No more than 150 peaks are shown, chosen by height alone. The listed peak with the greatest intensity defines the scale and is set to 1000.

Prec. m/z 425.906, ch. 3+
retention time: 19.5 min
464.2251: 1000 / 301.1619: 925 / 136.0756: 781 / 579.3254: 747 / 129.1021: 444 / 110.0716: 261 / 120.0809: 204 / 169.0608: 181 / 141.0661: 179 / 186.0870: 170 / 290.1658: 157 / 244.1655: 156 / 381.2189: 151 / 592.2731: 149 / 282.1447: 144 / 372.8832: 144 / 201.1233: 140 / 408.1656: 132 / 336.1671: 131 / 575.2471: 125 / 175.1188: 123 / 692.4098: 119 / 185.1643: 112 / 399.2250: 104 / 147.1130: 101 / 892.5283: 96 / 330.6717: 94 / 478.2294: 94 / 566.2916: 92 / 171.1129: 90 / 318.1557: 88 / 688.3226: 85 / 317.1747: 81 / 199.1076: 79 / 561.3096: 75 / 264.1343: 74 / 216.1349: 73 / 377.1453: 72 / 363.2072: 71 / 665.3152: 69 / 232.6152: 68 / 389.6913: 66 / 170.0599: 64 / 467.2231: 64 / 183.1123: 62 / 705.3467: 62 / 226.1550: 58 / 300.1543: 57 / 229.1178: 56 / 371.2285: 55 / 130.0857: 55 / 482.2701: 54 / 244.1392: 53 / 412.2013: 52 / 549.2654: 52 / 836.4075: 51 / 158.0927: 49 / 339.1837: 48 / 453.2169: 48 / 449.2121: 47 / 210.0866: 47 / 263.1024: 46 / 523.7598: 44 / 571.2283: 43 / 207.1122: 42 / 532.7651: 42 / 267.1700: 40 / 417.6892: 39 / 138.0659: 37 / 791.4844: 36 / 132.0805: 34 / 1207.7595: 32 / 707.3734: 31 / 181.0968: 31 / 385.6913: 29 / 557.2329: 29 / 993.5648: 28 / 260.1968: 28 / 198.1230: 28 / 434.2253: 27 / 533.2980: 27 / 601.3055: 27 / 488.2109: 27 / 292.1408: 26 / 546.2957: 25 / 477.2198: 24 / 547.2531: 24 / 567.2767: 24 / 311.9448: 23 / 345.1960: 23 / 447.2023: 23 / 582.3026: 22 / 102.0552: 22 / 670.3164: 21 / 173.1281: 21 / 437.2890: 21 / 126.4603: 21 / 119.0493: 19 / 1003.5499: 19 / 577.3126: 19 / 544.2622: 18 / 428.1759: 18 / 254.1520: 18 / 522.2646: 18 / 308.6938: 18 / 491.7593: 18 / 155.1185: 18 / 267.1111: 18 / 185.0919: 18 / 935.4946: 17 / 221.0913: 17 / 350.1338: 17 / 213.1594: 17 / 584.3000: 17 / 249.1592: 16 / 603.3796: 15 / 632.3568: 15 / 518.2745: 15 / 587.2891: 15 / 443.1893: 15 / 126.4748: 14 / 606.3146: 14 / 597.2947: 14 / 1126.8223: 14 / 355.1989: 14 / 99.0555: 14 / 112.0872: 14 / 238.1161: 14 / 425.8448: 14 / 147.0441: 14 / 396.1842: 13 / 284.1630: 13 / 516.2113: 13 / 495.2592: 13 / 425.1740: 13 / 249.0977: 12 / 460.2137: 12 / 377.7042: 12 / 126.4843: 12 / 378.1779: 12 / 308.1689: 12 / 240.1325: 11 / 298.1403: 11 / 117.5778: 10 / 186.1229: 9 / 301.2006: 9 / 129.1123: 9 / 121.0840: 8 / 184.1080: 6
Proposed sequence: ANPTTVIPTHPK
Certainty: 0.99
Molecular formula: C57H94N16O17; Calculated monoisotopic mass: 1274.6983 Da; Matched intensity: 32%; Bond coverage: 9 of 11; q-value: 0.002; From protein: Uncharacterized protein (SMACR_01839, A0A8S9A0M4); Position in protein: 3-14; Taxon: Sordaria macrospora; Precursor neutral mass: 1274.696 Da; Peptide ends: one end was not made by the enzyme; Order not shown by the fragments: A1-N2, T9-H10
What each peak is:
110.0716 imm(H)
129.1021 y1-H2O+
130.0857 y1-NH3+
147.1130 y1+
158.0927 a2+
169.0608 b2-NH3+
186.0870 b2+
226.1550 y2-H2O+
244.1655 y2+
282.1447 internal PTT-H2O
290.1658 y5++
300.1543 internal PTT
318.1557 internal PTH-H2O
336.1671 internal PTH
399.2250 internal PTTV
467.2231 b5-H2O+
482.2701 y4+
561.3096 y5-H2O+
566.2916 b6-H2O+
567.2767 b6-NH3+
579.3254 y5+
584.3000 b6+
692.4098 y6+
791.4844 y7+
892.5283 y8+
993.5648 y9+

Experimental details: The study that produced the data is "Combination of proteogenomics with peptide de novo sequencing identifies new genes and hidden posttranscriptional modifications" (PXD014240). The analysed material came from Sordaria macrospora. Conditions of this sample: strain: R19027 (wild type); genotype: wild type; genome: PRJNA391581; material: mycelium; time: 7 days; medium: BMM liquid medium; method: trypsin digestion, pH 8. Proteolysis: trypsin.